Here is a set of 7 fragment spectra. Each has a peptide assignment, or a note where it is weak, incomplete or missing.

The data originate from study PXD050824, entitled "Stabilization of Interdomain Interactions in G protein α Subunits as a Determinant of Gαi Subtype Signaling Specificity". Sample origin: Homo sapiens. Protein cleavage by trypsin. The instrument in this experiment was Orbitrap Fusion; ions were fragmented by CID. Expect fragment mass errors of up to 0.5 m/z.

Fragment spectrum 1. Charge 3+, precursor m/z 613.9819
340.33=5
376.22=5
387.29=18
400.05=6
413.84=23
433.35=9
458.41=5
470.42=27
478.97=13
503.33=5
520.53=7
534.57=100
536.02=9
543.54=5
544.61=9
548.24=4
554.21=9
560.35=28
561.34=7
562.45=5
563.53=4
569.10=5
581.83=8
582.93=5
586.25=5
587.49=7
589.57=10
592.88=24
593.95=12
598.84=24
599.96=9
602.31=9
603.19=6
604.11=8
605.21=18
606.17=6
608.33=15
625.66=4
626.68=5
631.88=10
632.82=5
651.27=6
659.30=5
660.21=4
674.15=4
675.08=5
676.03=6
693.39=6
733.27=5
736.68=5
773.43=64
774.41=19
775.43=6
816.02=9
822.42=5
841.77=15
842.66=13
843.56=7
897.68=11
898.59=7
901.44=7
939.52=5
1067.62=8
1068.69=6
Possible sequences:
1. [TMT6plex]-GHSPAFLQPQN[Deamidated]GNSR - secure
Theoretical neutral mass: 1838.9226 Da | Source protein: Cell surface hyaluronidase CEMIP2 (CEMIP2, Q9UHN6) | Location: 8-22 | Protein's organism: Homo sapiens
Ions assigned:
340.33=5 <unassigned>
376.22=5 <y_3+>
387.29=18 <y_7++>
400.05=6 <unassigned>
413.84=23 <b_6++>
433.35=9 <y_4+>
458.41=5 <unassigned>
470.42=27 <b_7++>
478.97=13 <unassigned>
503.33=5 <unassigned>
520.53=7 <unassigned>
534.57=100 <b_8++>
536.02=9 <unassigned>
543.54=5 <unassigned>
544.61=9 <unassigned>
548.24=4 <y_5+>
554.21=9 <unassigned>
560.35=28 <unassigned>
561.34=7 <unassigned>
562.45=5 <unassigned>
563.53=4 <unassigned>
569.10=5 <unassigned>
581.83=8 <unassigned>
582.93=5 <unassigned>
586.25=5 <unassigned>
587.49=7 <unassigned>
589.57=10 <unassigned>
592.88=24 <unassigned>
593.95=12 <unassigned>
598.84=24 <unassigned>
599.96=9 <unassigned>
602.31=9 <unassigned>
603.19=6 <unassigned>
604.11=8 <unassigned>
605.21=18 <unassigned>
606.17=6 <unassigned>
608.33=15 <unassigned>
625.66=4 <unassigned>
626.68=5 <unassigned>
631.88=10 <unassigned>
632.82=5 <unassigned>
651.27=6 <unassigned>
659.30=5 <y_6-NH3+>
660.21=4 <unassigned>
674.15=4 <unassigned>
675.08=5 <unassigned>
676.03=6 <unassigned>
693.39=6 <unassigned>
733.27=5 <unassigned>
736.68=5 <unassigned>
773.43=64 <y_7+>
774.41=19 <y_7+ iso1>
775.43=6 <unassigned>
816.02=9 <unassigned>
822.42=5 <unassigned>
841.77=15 <unassigned>
842.66=13 <unassigned>
843.56=7 <unassigned>
897.68=11 <unassigned>
898.59=7 <unassigned>
901.44=7 <y_8+>
939.52=5 <b_7+>
1067.62=8 <b_8+>
1068.69=6 <b_8+ iso1>

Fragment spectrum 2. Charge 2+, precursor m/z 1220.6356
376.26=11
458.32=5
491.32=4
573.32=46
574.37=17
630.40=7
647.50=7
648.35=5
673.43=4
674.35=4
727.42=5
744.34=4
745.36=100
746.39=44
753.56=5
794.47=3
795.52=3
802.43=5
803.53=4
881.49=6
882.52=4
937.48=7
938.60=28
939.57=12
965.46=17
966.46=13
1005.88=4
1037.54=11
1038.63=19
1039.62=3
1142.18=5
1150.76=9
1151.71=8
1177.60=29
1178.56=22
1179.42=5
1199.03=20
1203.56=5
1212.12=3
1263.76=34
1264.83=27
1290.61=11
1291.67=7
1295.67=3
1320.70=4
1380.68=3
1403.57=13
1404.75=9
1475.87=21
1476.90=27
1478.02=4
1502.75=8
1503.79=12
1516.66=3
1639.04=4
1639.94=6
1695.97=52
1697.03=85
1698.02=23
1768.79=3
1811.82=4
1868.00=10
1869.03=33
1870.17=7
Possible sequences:
1. [TMT6plex]-DLDGN[Deamidated]GYPDLIVGSFGVDK[TMT6plex] - secure
Theoretical neutral mass: 2439.2575 Da | Source protein: Integrin alpha-5 (ITGA5, P08648) | Location: 465-483 | Protein's organism: Homo sapiens
Ions assigned:
376.26=11 <y_1+>
458.32=5 <b_2+>
491.32=4 <y_2+>
573.32=46 <b_3+>
574.37=17 <b_3+ iso1>
630.40=7 <unassigned>
647.50=7 <y_4+>
648.35=5 <unassigned>
673.43=4 <unassigned>
674.35=4 <unassigned>
727.42=5 <b_5-H2O+>
744.34=4 <unassigned>
745.36=100 <b_5+>
746.39=44 <b_5+ iso1>
753.56=5 <unassigned>
794.47=3 <y_5+>
795.52=3 <unassigned>
802.43=5 <b_6+>
803.53=4 <unassigned>
881.49=6 <y_6+>
882.52=4 <unassigned>
937.48=7 <a_7+>
938.60=28 <y_7+>
939.57=12 <y_7+ iso1>
965.46=17 <b_7+>
966.46=13 <unassigned>
1005.88=4 <unassigned>
1037.54=11 <y_8+>
1038.63=19 <unassigned>
1039.62=3 <unassigned>
1142.18=5 <unassigned>
1150.76=9 <y_9+>
1151.71=8 <y_9+ iso1>
1177.60=29 <b_9+>
1178.56=22 <b_9+ iso1>
1179.42=5 <unassigned>
1199.03=20 <unassigned>
1203.56=5 <unassigned>
1212.12=3 <unassigned>
1263.76=34 <y_10+>
1264.83=27 <y_10+ iso1>
1290.61=11 <b_10+>
1291.67=7 <b_10+ iso1>
1295.67=3 <unassigned>
1320.70=4 <unassigned>
1380.68=3 <unassigned>
1403.57=13 <b_11+>
1404.75=9 <b_11+ iso1>
1475.87=21 <y_12+>
1476.90=27 <unassigned>
1478.02=4 <unassigned>
1502.75=8 <b_12+>
1503.79=12 <unassigned>
1516.66=3 <unassigned>
1639.04=4 <y_13+>
1639.94=6 <unassigned>
1695.97=52 <y_14+>
1697.03=85 <unassigned>
1698.02=23 <unassigned>
1768.79=3 <unassigned>
1811.82=4 <unassigned>
1868.00=10 <y_16+>
1869.03=33 <unassigned>
1870.17=7 <unassigned>

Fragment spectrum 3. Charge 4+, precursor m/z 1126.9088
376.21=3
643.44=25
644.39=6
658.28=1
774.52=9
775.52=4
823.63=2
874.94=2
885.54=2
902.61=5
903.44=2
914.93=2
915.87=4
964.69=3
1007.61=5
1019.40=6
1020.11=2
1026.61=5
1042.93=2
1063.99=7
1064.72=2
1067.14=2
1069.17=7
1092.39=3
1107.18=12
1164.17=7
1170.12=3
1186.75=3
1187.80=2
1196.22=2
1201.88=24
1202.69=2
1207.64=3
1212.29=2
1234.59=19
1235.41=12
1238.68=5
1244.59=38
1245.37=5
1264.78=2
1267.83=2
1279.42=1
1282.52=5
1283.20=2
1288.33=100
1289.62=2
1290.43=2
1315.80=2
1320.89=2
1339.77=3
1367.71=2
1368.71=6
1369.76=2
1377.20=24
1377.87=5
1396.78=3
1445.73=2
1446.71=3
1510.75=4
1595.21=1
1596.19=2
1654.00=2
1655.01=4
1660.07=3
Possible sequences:
1. [TMT6plex]-VK[TMT6plex]GSLGATGEIK[TMT6plex]GPTVGGGLPGIGVQGLEGNLQMPGIK[TMT6plex] via the M+1 peak - probable
Theoretical neutral mass: 4502.6070 Da | Source protein: Neuroblast differentiation-associated protein AHNAK (AHNAK, Q09666) | Location: 5461-5498 | Protein's organism: Homo sapiens
Ions assigned:
376.21=3 <y_1+>
643.44=25 <y_4+>
644.39=6 <y_4+ iso1>
658.28=1 <unassigned>
774.52=9 <y_5+>
775.52=4 <y_5+ iso1>
823.63=2 <unassigned>
874.94=2 <unassigned>
885.54=2 <unassigned>
902.61=5 <y_6+>
903.44=2 <y_6+ iso1>
914.93=2 <unassigned>
915.87=4 <unassigned>
964.69=3 <unassigned>
1007.61=5 <unassigned>
1019.40=6 <y_18++>
1020.11=2 <unassigned>
1026.61=5 <unassigned>
1042.93=2 <unassigned>
1063.99=7 <unassigned>
1064.72=2 <unassigned>
1067.14=2 <unassigned>
1069.17=7 <unassigned>
1092.39=3 <unassigned>
1107.18=12 <unassigned>
1164.17=7 <unassigned>
1170.12=3 <unassigned>
1186.75=3 <y_9+>
1187.80=2 <y_9+ iso1>
1196.22=2 <unassigned>
1201.88=24 <unassigned>
1202.69=2 <unassigned>
1207.64=3 <unassigned>
1212.29=2 <unassigned>
1234.59=19 <b_20++>
1235.41=12 <unassigned>
1238.68=5 <unassigned>
1244.59=38 <unassigned>
1245.37=5 <unassigned>
1264.78=2 <unassigned>
1267.83=2 <unassigned>
1279.42=1 <unassigned>
1282.52=5 <unassigned>
1283.20=2 <unassigned>
1288.33=100 <unassigned>
1289.62=2 <unassigned>
1290.43=2 <unassigned>
1315.80=2 <y_10+>
1320.89=2 <unassigned>
1339.77=3 <unassigned>
1367.71=2 <unassigned>
1368.71=6 <unassigned>
1369.76=2 <unassigned>
1377.20=24 <b_37+++>
1377.87=5 <unassigned>
1396.78=3 <unassigned>
1445.73=2 <unassigned>
1446.71=3 <unassigned>
1510.75=4 <unassigned>
1595.21=1 <unassigned>
1596.19=2 <unassigned>
1654.00=2 <unassigned>
1655.01=4 <unassigned>
1660.07=3 <unassigned>

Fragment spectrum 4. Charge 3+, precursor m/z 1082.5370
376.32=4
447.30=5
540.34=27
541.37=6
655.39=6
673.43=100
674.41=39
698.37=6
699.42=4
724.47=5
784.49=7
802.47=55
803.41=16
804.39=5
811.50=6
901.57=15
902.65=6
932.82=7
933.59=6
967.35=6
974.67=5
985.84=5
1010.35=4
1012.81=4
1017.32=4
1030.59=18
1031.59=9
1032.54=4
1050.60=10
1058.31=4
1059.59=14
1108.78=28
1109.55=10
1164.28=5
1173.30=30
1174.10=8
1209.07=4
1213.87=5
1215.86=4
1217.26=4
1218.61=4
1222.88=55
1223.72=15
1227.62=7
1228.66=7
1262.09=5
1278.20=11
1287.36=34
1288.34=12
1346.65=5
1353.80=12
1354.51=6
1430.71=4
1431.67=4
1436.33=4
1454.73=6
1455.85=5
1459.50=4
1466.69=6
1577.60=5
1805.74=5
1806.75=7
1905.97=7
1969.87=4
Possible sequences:
1. SLEPLPSSGPDFGGLGEEAEFVEVEPEAK[TMT6plex] - probable
Theoretical neutral mass: 3244.5866 Da | Source protein: Sorting and assembly machinery component 50 homolog (SAMM50, Q9Y512) | Location: 8-36 | Protein's organism: Homo sapiens
Ions assigned:
376.32=4 <y_1+>
447.30=5 <y_2+>
540.34=27 <b_5+>
541.37=6 <b_5+ iso1>
655.39=6 <y_4-H2O+>
673.43=100 <y_4+>
674.41=39 <y_4+ iso1>
698.37=6 <unassigned>
699.42=4 <unassigned>
724.47=5 <b_7+>
784.49=7 <y_5-H2O+>
802.47=55 <y_5+>
803.41=16 <y_5+ iso1>
804.39=5 <unassigned>
811.50=6 <b_8+>
901.57=15 <y_6+>
902.65=6 <y_6+ iso1>
932.82=7 <unassigned>
933.59=6 <unassigned>
967.35=6 <unassigned>
974.67=5 <unassigned>
985.84=5 <unassigned>
1010.35=4 <unassigned>
1012.81=4 <unassigned>
1017.32=4 <unassigned>
1030.59=18 <y_7+>
1031.59=9 <y_7+ iso1>
1032.54=4 <unassigned>
1050.60=10 <unassigned>
1058.31=4 <unassigned>
1059.59=14 <unassigned>
1108.78=28 <b_22++>
1109.55=10 <unassigned>
1164.28=5 <unassigned>
1173.30=30 <b_23++>
1174.10=8 <unassigned>
1209.07=4 <y_21-H2O++>
1213.87=5 <unassigned>
1215.86=4 <unassigned>
1217.26=4 <unassigned>
1218.61=4 <unassigned>
1222.88=55 <b_24++>
1223.72=15 <unassigned>
1227.62=7 <b_12+>
1228.66=7 <b_12+ iso1>
1262.09=5 <y_22++>
1278.20=11 <b_25-H2O++>
1287.36=34 <b_25++>
1288.34=12 <unassigned>
1346.65=5 <unassigned>
1353.80=12 <y_24++>
1354.51=6 <unassigned>
1430.71=4 <unassigned>
1431.67=4 <unassigned>
1436.33=4 <unassigned>
1454.73=6 <b_15+>
1455.85=5 <b_15+ iso1>
1459.50=4 <unassigned>
1466.69=6 <unassigned>
1577.60=5 <unassigned>
1805.74=5 <unassigned>
1806.75=7 <unassigned>
1905.97=7 <unassigned>
1969.87=4 <b_20+>

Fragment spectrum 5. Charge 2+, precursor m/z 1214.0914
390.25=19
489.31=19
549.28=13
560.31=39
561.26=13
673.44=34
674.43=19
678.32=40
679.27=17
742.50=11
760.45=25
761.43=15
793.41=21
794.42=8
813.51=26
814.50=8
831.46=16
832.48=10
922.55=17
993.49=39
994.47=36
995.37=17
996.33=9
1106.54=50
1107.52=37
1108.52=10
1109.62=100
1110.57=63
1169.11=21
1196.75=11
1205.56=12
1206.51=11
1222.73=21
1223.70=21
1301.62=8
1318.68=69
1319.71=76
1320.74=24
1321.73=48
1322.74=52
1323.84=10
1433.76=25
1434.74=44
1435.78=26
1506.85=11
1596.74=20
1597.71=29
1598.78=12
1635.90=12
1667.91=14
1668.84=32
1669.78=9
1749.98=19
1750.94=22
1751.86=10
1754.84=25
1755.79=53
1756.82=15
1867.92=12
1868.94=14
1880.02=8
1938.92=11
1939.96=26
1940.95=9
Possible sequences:
1. [TMT6plex]-C[Carbamidomethyl]VALSAYDLVLAEDEEMNR - secure
Theoretical neutral mass: 2426.1661 Da | Source protein: Guanine nucleotide-binding protein G(i) subunit alpha-2 (GNAI2, P04899) | Location: 225-243 | Protein's organism: Homo sapiens | Peptide ends: one end was not made by the enzyme
Ions assigned:
390.25=19 <b_1+>
489.31=19 <b_2+>
549.28=13 <y_4+>
560.31=39 <b_3+>
561.26=13 <b_3+ iso1>
673.44=34 <b_4+>
674.43=19 <b_4+ iso1>
678.32=40 <y_5+>
679.27=17 <y_5+ iso1>
742.50=11 <b_5-H2O+>
760.45=25 <b_5+>
761.43=15 <b_5+ iso1>
793.41=21 <y_6+>
794.42=8 <y_6+ iso1>
813.51=26 <b_6-H2O+>
814.50=8 <b_6-H2O+ iso1>
831.46=16 <b_6+>
832.48=10 <b_6+ iso1>
922.55=17 <y_7+>
993.49=39 <y_8+>
994.47=36 <unassigned>
995.37=17 <unassigned>
996.33=9 <unassigned>
1106.54=50 <y_9+>
1107.52=37 <y_9+ iso1>
1108.52=10 <unassigned>
1109.62=100 <b_8+>
1110.57=63 <b_8+ iso1>
1169.11=21 <unassigned>
1196.75=11 <unassigned>
1205.56=12 <y_10+>
1206.51=11 <unassigned>
1222.73=21 <b_9+>
1223.70=21 <unassigned>
1301.62=8 <y_11-NH3+>
1318.68=69 <y_11+>
1319.71=76 <unassigned>
1320.74=24 <unassigned>
1321.73=48 <b_10+>
1322.74=52 <unassigned>
1323.84=10 <unassigned>
1433.76=25 <y_12+>
1434.74=44 <b_11+>
1435.78=26 <b_11+ iso1>
1506.85=11 <unassigned>
1596.74=20 <y_13+>
1597.71=29 <unassigned>
1598.78=12 <unassigned>
1635.90=12 <unassigned>
1667.91=14 <y_14+>
1668.84=32 <unassigned>
1669.78=9 <unassigned>
1749.98=19 <b_14+>
1750.94=22 <b_14+ iso1>
1751.86=10 <unassigned>
1754.84=25 <y_15+>
1755.79=53 <unassigned>
1756.82=15 <unassigned>
1867.92=12 <y_16+>
1868.94=14 <y_16+ iso1>
1880.02=8 <unassigned>
1938.92=11 <y_17+>
1939.96=26 <unassigned>
1940.95=9 <unassigned>

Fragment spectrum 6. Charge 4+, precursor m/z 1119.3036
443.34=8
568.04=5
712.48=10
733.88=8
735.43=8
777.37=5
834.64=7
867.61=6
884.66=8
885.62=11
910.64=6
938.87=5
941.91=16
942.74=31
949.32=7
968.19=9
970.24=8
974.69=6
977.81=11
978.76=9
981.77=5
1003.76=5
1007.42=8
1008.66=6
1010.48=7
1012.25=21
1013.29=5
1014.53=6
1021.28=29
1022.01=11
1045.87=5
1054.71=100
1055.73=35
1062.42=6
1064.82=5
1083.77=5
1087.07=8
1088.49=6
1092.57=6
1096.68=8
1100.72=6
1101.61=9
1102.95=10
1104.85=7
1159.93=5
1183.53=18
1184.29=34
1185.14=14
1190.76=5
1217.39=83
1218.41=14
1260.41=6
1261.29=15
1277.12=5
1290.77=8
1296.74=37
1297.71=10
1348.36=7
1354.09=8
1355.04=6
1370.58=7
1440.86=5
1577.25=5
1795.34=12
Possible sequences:
1. [TMT6plex]-RGDVIDYSSSGVSTNDASPLDPITEEDEK[TMT6plex]SDQSGSK[TMT6plex] via the M+1 peak - uncertain
2. [TMT6plex]-RGDVIDYSSSGVSTN[Deamidated]DASPLDPITEEDEK[TMT6plex]SDQSGSK[TMT6plex] - outside chance
Ions assigned, taking the likeliest candidate:
443.34=8 <b_2+>
568.04=5 <unassigned>
712.48=10 <y_9++>
733.88=8 <unassigned>
735.43=8 <y_5+>
777.37=5 <unassigned>
834.64=7 <y_11++>
867.61=6 <b_6-H2O+>
884.66=8 <b_15++>
885.62=11 <b_6+>
910.64=6 <unassigned>
938.87=5 <unassigned>
941.91=16 <b_16++>
942.74=31 <unassigned>
949.32=7 <unassigned>
968.19=9 <unassigned>
970.24=8 <unassigned>
974.69=6 <y_23+++>
977.81=11 <b_17++>
978.76=9 <unassigned>
981.77=5 <unassigned>
1003.76=5 <y_24+++>
1007.42=8 <unassigned>
1008.66=6 <unassigned>
1010.48=7 <unassigned>
1012.25=21 <b_18-H2O++>
1013.29=5 <unassigned>
1014.53=6 <unassigned>
1021.28=29 <b_18++>
1022.01=11 <unassigned>
1045.87=5 <unassigned>
1054.71=100 <y_15++>
1055.73=35 <unassigned>
1062.42=6 <unassigned>
1064.82=5 <unassigned>
1083.77=5 <unassigned>
1087.07=8 <unassigned>
1088.49=6 <unassigned>
1092.57=6 <unassigned>
1096.68=8 <unassigned>
1100.72=6 <unassigned>
1101.61=9 <unassigned>
1102.95=10 <unassigned>
1104.85=7 <unassigned>
1159.93=5 <unassigned>
1183.53=18 <b_21++>
1184.29=34 <unassigned>
1185.14=14 <unassigned>
1190.76=5 <unassigned>
1217.39=83 <y_18++>
1218.41=14 <unassigned>
1260.41=6 <unassigned>
1261.29=15 <unassigned>
1277.12=5 <unassigned>
1290.77=8 <unassigned>
1296.74=37 <unassigned>
1297.71=10 <unassigned>
1348.36=7 <unassigned>
1354.09=8 <unassigned>
1355.04=6 <unassigned>
1370.58=7 <unassigned>
1440.86=5 <unassigned>
1577.25=5 <unassigned>
1795.34=12 <y_30++>

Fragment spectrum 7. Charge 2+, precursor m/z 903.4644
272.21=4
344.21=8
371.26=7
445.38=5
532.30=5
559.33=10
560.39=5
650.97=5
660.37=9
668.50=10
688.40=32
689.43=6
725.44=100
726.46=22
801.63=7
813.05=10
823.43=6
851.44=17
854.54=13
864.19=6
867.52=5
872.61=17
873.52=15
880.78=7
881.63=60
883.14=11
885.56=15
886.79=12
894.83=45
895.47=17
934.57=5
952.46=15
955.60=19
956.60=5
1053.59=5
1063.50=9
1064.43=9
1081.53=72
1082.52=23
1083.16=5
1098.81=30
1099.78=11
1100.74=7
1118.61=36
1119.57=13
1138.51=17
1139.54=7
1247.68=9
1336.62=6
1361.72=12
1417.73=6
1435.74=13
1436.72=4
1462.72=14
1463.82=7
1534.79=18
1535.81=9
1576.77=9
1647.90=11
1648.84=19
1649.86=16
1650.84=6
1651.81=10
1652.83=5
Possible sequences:
1. [TMT6plex]-NTNEYTEGPTVVPR - secure
Theoretical neutral mass: 1804.9158 Da | Source protein: Protein sprouty homolog 2 (SPRY2, O43597) | Location: 51-64 | Protein's organism: Homo sapiens
Ions assigned:
272.21=4 <y_2+>
344.21=8 <b_1+>
371.26=7 <y_3+>
445.38=5 <b_2+>
532.30=5 <unassigned>
559.33=10 <b_3+>
560.39=5 <unassigned>
650.97=5 <unassigned>
660.37=9 <a_4+>
668.50=10 <y_6+>
688.40=32 <b_4+>
689.43=6 <b_4+ iso1>
725.44=100 <y_7+>
726.46=22 <y_7+ iso1>
801.63=7 <unassigned>
813.05=10 <unassigned>
823.43=6 <a_5+>
851.44=17 <b_5+>
854.54=13 <y_8+>
864.19=6 <unassigned>
867.52=5 <unassigned>
872.61=17 <unassigned>
873.52=15 <unassigned>
880.78=7 <unassigned>
881.63=60 <unassigned>
883.14=11 <unassigned>
885.56=15 <unassigned>
886.79=12 <unassigned>
894.83=45 <precursor-H2O++>
895.47=17 <unassigned>
934.57=5 <b_6-H2O+>
952.46=15 <b_6+>
955.60=19 <y_9+>
956.60=5 <y_9+ iso1>
1053.59=5 <a_7+>
1063.50=9 <b_7-H2O+>
1064.43=9 <b_7-NH3+>
1081.53=72 <b_7+>
1082.52=23 <b_7+ iso1>
1083.16=5 <unassigned>
1098.81=30 <unassigned>
1099.78=11 <unassigned>
1100.74=7 <unassigned>
1118.61=36 <y_10+>
1119.57=13 <y_10+ iso1>
1138.51=17 <b_8+>
1139.54=7 <b_8+ iso1>
1247.68=9 <y_11+>
1336.62=6 <b_10+>
1361.72=12 <y_12+>
1417.73=6 <b_11-H2O+>
1435.74=13 <b_11+>
1436.72=4 <b_11+ iso1>
1462.72=14 <y_13+>
1463.82=7 <y_13+ iso1>
1534.79=18 <b_12+>
1535.81=9 <b_12+ iso1>
1576.77=9 <unassigned>
1647.90=11 <unassigned>
1648.84=19 <unassigned>
1649.86=16 <unassigned>
1650.84=6 <unassigned>
1651.81=10 <unassigned>
1652.83=5 <unassigned>